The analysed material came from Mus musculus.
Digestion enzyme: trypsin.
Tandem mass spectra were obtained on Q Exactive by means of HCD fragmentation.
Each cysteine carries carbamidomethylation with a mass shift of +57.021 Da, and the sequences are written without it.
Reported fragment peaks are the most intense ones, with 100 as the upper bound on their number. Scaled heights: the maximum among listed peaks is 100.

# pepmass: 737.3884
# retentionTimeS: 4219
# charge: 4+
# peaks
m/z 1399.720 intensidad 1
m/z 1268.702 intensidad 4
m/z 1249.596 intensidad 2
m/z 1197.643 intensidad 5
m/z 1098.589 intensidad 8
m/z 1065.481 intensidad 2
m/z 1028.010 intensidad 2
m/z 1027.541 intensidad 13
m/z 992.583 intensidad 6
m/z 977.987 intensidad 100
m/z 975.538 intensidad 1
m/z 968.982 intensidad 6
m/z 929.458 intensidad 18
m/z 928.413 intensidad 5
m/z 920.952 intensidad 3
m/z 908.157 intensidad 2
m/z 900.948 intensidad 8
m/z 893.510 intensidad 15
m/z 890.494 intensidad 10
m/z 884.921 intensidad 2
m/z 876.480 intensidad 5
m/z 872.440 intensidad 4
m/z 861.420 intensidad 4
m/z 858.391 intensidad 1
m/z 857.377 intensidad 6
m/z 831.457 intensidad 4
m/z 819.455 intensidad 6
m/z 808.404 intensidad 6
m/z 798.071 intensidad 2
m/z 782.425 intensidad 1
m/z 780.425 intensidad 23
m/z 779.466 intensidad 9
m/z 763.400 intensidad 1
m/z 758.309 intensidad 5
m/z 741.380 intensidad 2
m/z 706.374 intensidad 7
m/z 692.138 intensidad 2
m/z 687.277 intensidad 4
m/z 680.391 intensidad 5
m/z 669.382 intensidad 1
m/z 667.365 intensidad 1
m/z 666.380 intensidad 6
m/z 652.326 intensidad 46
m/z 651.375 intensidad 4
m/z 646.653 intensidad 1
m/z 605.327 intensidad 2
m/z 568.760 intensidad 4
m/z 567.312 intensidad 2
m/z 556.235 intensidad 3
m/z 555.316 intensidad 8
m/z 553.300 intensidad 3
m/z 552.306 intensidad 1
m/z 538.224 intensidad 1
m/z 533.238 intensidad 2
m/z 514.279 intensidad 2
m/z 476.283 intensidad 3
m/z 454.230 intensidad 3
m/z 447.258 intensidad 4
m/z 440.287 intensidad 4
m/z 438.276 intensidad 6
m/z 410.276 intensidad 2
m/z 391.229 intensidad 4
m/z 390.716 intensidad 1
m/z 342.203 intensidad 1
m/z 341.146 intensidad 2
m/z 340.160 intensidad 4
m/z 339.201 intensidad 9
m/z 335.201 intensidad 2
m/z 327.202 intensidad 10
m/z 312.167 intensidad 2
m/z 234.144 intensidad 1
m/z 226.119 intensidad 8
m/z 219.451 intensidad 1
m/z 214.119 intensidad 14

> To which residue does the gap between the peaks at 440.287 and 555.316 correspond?
Subtraction gives 115.029, which matches the residue mass of aspartate (D) (115.027).

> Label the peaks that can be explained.
214.12 = b2 | 226.12 = int PQ | 234.14 = y2 | 327.20 = b3 | 339.20 = int PQL | 340.16 = int PGGGA | 341.15 = int DPQ | 342.20 = int LLD | 440.29 = b4 | 454.23 = int LDPQ | 476.28 = y3 | 514.28 = y8 2+ | 555.32 = b5 | 605.33 = y4 | 652.33 = y19 3+ | 706.37 = y5 | 763.40 = b7-NH3 | 780.43 = b7 | 798.07 = y23 3+ | 808.40 = y14 2+ | 819.46 = y6 | 872.44 = y16 2+ | 876.48 = b8-NH3 | 890.49 = y7 | 893.51 = b8 | 900.95 = y17 2+ | 920.95 = y18-NH3 2+ | 929.46 = y18 2+ | 968.98 = y19-H2O 2+ | 975.54 = b9-NH3 | 977.99 = y19 2+ | 992.58 = b9 | 1027.54 = y8 | 1098.59 = y9 | 1197.64 = y10 | 1268.70 = y11 | 1399.72 = y12

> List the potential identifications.
NVLLDPQLVPGGGASEMAVAHALTEK[GG]SK, 99%

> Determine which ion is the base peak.
The ion at m/z 977.987 is y19 2+, corresponding to the last 19 residues (PGGGASEMAVAHALTEKSK), charge 2+.

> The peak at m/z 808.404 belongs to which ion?
The signal at m/z 808.404 corresponds to y14 2+, namely the last 14 residues (SEMAVAHALTEKSK), charge 2+.

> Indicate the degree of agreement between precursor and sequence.
Expected m/z 737.3893; deviation -1.2 ppm.

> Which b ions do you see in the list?
b2, b3, b4, b5, b7, b8 and b9.